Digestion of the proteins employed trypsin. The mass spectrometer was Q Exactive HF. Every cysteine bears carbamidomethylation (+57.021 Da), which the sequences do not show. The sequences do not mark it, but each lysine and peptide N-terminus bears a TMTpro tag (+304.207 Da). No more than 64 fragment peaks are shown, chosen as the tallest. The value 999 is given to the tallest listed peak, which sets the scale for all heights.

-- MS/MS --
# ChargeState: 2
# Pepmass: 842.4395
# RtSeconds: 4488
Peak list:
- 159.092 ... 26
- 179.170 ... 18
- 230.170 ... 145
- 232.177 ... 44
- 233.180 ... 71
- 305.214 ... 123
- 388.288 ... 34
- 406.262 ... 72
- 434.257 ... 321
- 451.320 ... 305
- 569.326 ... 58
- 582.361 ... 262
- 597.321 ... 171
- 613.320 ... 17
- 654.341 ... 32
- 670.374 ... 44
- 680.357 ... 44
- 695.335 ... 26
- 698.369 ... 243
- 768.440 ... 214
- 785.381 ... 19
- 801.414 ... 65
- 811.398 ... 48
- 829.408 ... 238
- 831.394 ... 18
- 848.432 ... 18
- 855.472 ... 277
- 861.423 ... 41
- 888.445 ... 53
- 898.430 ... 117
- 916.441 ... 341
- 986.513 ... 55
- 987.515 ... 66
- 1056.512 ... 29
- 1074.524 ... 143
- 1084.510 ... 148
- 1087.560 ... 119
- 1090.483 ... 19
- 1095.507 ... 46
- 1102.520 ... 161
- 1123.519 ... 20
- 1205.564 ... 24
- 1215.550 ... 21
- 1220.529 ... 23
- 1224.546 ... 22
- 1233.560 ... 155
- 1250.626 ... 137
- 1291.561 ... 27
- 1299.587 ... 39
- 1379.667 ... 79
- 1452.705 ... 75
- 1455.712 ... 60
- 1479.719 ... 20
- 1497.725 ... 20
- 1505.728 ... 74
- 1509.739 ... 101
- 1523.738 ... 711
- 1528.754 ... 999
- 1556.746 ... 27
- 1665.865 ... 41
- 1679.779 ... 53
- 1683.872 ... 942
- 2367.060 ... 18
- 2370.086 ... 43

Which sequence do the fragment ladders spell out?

Neutral mass 1682.864 Da (precursor m/z 842.4395, 2+).

The y series is read from the C-terminus and starts from water plus a proton (19.018):
y1 451.320: +432.302 = K(+304.21)
y2 582.361: +131.041 = M
y3 768.440: +186.079 = W
y4 855.472: +87.032 = S
y5 986.513: +131.041 = M
y6 1087.560: +101.047 = T
y7 1250.626: +163.066 = Y
End of the y ladder to MH+: 433.25 = E with the terminal +304.21

b ions, from the N-terminus, starting at a proton (1.007):
b1 434.257: +433.250 = E with the terminal +304.21
b2 597.321: +163.064 = Y
b3 698.369: +101.048 = T
b4 829.408: +131.039 = M
b5 916.441: +87.033 = S
b6 1102.520: +186.079 = W
b7 1233.560: +131.040 = M
Whole peptide (MH+, less water) minus the last b ion: 432.30 = K(+304.21)

The matched peptide is EYTMSWMK, calculated mass 1682.866 Da.

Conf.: confident
Fragment assignments:
159.092  imm W
305.214  intact tag
406.262  a1
434.257  b1
451.320  y1
569.326  a2
582.361  y2
597.321  b2
670.374  a3
680.357  b3-H2O
698.369  b3
768.440  y3
801.414  a4
811.398  b4-H2O
829.408  b4
855.472  y4
888.445  a5
898.430  b5-H2O
916.441  b5
986.513  y5
987.515  y5 M+1
1074.524  a6
1084.510  b6-H2O
1087.560  y6
1102.520  b6
1205.564  a7
1215.550  b7-H2O
1233.560  b7
1250.626  y7
1683.872  precursor